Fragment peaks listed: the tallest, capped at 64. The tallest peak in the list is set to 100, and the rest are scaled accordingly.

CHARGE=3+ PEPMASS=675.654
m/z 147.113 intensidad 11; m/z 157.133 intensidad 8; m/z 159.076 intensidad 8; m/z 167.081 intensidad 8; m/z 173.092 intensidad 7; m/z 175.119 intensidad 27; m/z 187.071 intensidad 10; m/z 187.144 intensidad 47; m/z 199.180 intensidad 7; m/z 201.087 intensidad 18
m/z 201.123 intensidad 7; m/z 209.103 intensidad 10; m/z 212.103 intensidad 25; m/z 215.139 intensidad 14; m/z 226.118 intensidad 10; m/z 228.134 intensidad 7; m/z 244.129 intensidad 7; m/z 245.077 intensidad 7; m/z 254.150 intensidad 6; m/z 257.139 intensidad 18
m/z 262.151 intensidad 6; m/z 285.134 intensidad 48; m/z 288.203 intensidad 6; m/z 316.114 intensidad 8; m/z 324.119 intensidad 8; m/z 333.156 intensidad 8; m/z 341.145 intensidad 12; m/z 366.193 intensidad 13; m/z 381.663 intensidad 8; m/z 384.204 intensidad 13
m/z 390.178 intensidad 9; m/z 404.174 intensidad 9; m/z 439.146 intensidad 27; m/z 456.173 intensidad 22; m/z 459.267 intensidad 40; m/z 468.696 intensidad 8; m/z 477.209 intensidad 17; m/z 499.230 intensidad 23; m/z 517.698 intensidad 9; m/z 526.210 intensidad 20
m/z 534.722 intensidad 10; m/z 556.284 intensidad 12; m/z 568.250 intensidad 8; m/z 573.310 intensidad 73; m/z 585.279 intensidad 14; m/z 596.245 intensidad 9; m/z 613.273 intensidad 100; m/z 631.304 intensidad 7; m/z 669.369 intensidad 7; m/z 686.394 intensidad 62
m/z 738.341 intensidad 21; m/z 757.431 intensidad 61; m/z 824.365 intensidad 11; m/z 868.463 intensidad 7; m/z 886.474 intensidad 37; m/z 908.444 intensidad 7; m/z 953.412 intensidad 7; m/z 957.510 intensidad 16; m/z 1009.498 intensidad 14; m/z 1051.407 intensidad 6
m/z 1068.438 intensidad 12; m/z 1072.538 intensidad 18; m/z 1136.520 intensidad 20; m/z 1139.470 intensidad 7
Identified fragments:
  175.119 y(1)
  288.203 y(2)
  459.267 y(4)
  573.310 y(5)
  686.394 y(6)
  757.431 y(7)
  886.474 y(8)
  957.510 y(9)
  1072.538 y(10)
  285.134 b(2)
  384.204 b(3)
  499.230 b(4)
  613.273 b(5)
  824.365 b(7)
  953.412 b(8)
  477.209 b(8)(2+)
  1068.438 b(9)
  534.722 b(9)(2+)
  1139.470 b(10)
  556.284 y(5)-NH3
  669.369 y(6)-NH3
  868.463 y(8)-H2O
  366.193 b(3)-H2O
  596.245 b(5)-NH3
  404.174 b(7)-NH3(2+)
  468.696 b(8)-NH3(2+)
  1051.407 b(9)-NH3
  526.210 b(9)-NH3(2+)
  257.139 a(2)
  585.279 a(5)
  159.076 DA-CO internal
  173.092 AE-CO internal
  187.071 DA internal
  201.087 AE internal
  212.103 NP internal
  228.134 LN internal
  245.077 ED internal
  316.114 EDA internal
  341.145 PNE internal
  456.173 PNED internal
Possible peptides:
* HFVDNPNEDAEALNGNLR | 99%
Monoisotopic mass: 2023.9348 Da
Explained intensity: 75%
Cleavages seen: 14 of 17
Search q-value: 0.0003

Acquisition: Proteolytic enzyme: trypsin. The peptide ions were fragmented by HCD; the mass spectrometer was Q Exactive.